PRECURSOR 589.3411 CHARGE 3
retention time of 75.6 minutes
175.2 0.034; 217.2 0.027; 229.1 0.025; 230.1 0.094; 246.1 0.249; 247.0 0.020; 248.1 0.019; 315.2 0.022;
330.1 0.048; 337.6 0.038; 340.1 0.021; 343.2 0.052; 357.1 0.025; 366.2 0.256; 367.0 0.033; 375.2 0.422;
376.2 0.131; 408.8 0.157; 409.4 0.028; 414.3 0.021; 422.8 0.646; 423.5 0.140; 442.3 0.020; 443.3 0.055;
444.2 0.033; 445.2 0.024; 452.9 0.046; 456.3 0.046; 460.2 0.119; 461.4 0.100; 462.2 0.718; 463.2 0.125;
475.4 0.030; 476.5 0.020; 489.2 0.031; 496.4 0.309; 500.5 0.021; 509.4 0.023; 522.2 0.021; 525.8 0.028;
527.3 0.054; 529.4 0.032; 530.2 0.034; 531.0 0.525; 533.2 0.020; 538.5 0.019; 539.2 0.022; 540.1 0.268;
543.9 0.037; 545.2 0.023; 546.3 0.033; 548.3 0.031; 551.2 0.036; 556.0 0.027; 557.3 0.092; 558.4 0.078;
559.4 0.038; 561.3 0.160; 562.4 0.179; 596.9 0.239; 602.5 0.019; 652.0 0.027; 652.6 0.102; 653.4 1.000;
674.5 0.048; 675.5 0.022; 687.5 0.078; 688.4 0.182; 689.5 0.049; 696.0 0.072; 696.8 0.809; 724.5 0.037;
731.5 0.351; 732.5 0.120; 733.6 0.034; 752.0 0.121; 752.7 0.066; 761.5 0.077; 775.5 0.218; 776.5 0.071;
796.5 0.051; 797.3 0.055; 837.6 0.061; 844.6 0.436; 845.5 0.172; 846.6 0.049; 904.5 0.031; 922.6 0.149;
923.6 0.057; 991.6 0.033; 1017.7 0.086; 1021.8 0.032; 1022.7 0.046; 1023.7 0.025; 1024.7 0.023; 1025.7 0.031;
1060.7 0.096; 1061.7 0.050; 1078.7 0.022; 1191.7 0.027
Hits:
  (tmt)-LAM(ox)LGIFSLISEAR, probability 0.99
Molecular formula: C77[13C]4H137N18[15N]O22S
Precursor mass error: +0.2 ppm
Matched intensity: 63%
Source protein: Uncharacterized protein (PECAL_3P15780, A0A8J2SPX6)
Organism: Pelagomonas calceolata
Neutral mass: 1765.001 Da
Order not fixed by the main ion series: none
Peak identities: y1 175.2; y2-NH3 229.1; y2 246.1; b1 343.2; b5²⁺ 366.2; y3 375.2; y3 13C 376.2; b2 414.3; b6²⁺ 422.8; y4 462.2; y4 13C 463.2; b7²⁺ 496.4; b8-H2O²⁺ 531.0; b8²⁺ 540.1; y5-H2O 557.3; b3 561.3; b4 674.5; b4 13C 675.5; y6 688.4; y6 13C 689.5; b11²⁺ 696.8; b5 731.5; b5 13C 732.5; b12-H2O²⁺ 752.0; y7 775.5; y7 13C 776.5; b6 844.6; b6 13C 845.5; y8-H2O 904.5; y8 922.6; y8 13C 923.6; b7 991.6; b8-H2O 1060.7; b8-H2O 13C 1061.7; b8 1078.7; b9 1191.7

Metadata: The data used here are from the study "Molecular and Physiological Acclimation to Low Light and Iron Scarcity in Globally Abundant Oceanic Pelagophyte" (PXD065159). The biological source of the sample is Pelagomonas calceolata. The sample: strain: CCMP1756; material: cells; medium: Aquil synthetic seawater; mixed conditions: iron replete, deplete and resupply at high and low light, day and night, plus pooled reference; fraction: 10. enzyme=trypsin. Instrument and fragmentation method: LTQ Orbitrap Velos, CID. Fragment tolerance: 0.5 m/z.